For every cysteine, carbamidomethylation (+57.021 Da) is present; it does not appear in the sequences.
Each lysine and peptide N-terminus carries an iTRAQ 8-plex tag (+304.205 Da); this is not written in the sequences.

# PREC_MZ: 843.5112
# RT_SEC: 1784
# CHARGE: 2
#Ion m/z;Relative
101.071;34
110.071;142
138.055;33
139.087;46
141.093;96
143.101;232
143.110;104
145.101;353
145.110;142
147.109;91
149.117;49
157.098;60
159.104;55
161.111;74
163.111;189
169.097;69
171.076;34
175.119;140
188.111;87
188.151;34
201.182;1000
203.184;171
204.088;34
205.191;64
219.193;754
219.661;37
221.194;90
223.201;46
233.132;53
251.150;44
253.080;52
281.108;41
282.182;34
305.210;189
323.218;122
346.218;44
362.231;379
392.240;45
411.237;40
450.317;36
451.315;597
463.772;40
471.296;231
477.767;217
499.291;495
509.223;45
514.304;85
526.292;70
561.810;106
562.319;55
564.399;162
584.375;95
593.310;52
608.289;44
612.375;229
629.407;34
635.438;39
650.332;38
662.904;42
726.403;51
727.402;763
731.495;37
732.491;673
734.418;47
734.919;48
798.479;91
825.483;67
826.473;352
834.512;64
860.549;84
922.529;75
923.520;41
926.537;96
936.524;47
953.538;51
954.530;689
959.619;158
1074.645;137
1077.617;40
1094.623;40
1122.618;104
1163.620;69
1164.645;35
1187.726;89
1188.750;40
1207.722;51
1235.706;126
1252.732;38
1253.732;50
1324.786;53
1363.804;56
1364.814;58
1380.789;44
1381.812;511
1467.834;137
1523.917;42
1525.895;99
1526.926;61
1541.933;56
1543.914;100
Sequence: GHLDVQPALK
Est. probability: 0.99
PTMs: only the fixed ones | Formula: C62[13C]14H128N20[15N]2O20 | Calculated monoisotopic mass: 1685.0086 Da | Intensity explained: 49% | Bonds covered: 9 of 9 | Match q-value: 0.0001 | Residues whose order the peaks leave open: none
Marked peaks: 101.07 (Q immonium) | 110.07 (H immonium) | 169.10 (int(PA)) | 251.15 (int(HL)) | 282.18 (int(PAL)) | 305.21 (cleaved tag) | 362.23 (b1) | 451.32 (y1) | 471.30 (a2) | 477.77 (b6(2+)) | 499.29 (b2) | 526.29 (b7(2+)) | 561.81 (b8(2+)) | 564.40 (y2) | 584.38 (a3) | 612.38 (b3) | 635.44 (y3) | 727.40 (b4) | 732.49 (y4) | 798.48 (a5) | 826.47 (b5) | 860.55 (y5) | 926.54 (a6) | 936.52 (b6-H2O) | 954.53 (b6) | 959.62 (y6) | 1074.65 (y7) | 1094.62 (a8) | 1122.62 (b8) | 1187.73 (y8) | 1235.71 (b9) | 1324.79 (y9)

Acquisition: Sampled organism(s): Penaeus vannamei. Experimental condition: material: hepatopancreas; treatment: white spot syndrome virus infection; time: 12 h post infection. The protein sample was treated with trypsin for digestion. Run on Q Exactive HF.